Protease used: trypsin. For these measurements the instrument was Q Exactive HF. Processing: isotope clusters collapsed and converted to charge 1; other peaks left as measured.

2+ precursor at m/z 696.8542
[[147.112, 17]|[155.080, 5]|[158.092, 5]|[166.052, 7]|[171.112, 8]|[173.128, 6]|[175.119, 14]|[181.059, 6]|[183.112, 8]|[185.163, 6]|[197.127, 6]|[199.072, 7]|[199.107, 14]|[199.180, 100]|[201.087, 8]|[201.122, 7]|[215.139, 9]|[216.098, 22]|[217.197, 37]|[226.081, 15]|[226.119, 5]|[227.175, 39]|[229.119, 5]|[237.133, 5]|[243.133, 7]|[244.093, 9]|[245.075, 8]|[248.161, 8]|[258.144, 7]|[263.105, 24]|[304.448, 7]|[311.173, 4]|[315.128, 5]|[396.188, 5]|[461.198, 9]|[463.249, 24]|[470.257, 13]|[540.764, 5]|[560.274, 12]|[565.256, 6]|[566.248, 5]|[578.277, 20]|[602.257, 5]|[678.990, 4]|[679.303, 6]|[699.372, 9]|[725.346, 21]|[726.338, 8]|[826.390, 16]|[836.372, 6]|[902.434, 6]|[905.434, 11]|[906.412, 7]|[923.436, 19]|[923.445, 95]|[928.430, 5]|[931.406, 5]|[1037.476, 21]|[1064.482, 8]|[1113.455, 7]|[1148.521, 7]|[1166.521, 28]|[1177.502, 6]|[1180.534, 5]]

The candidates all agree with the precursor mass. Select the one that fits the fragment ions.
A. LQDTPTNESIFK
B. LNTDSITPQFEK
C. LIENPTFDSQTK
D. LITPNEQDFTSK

C.

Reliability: very strong
Fragment matches:
ion	m/z
y1	147.11
int. PT-CO	171.11
int. PT	199.11
a2	199.18
int. IE-CO	215.14
int. SQ	216.10
int. EN-H2O	226.08
b2	227.18
int. IE	243.13
int. EN	244.09
y2	248.16
int. PTFD	461.20
y4	463.25
b4	470.26
y5-H2O	560.27
y5	578.28
y6	725.35
y7	826.39
y8-H2O	905.43
y8-NH3	906.41
y8	923.45
y9	1037.48
y10-H2O	1148.52
y10	1166.52